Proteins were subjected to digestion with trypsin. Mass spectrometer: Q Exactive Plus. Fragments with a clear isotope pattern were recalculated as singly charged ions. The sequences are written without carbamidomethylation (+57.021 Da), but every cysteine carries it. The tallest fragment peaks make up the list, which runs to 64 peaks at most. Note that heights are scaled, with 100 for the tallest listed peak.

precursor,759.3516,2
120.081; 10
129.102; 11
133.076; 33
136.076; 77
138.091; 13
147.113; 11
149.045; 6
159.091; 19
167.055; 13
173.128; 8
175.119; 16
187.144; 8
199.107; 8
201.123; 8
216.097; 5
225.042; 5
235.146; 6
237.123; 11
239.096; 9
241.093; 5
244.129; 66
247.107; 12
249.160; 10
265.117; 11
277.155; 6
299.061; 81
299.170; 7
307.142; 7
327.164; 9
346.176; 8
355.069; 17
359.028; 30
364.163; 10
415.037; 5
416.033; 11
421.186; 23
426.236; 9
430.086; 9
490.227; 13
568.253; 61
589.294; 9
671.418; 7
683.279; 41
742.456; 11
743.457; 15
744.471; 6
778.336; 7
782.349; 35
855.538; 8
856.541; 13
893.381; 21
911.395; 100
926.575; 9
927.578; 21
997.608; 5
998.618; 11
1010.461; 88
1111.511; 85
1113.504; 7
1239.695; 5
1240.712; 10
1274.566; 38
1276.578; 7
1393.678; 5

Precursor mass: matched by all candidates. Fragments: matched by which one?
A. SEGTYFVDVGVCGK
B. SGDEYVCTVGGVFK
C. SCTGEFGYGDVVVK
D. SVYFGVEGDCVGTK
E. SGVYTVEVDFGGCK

E, i.e. SGVYTVEVDFGGCK.

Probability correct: 99%
Fragment ions:
m/z 120.081: immonium F
m/z 129.102: y1-18
m/z 136.076: immonium Y
m/z 147.113: y1
m/z 173.128: internal TV-28
m/z 201.123: internal TV
m/z 237.123: internal YT-28
m/z 244.129: b3
m/z 247.107: internal YT-18
m/z 265.117: internal YT
m/z 307.142: y2
m/z 364.163: y3
m/z 421.186: y4
m/z 490.227: b5-18
m/z 568.253: y5
m/z 589.294: b6-18
m/z 683.279: y6
m/z 782.349: y7
m/z 893.381: y8-18
m/z 911.395: y8
m/z 1010.461: y9
m/z 1111.511: y10
m/z 1274.566: y11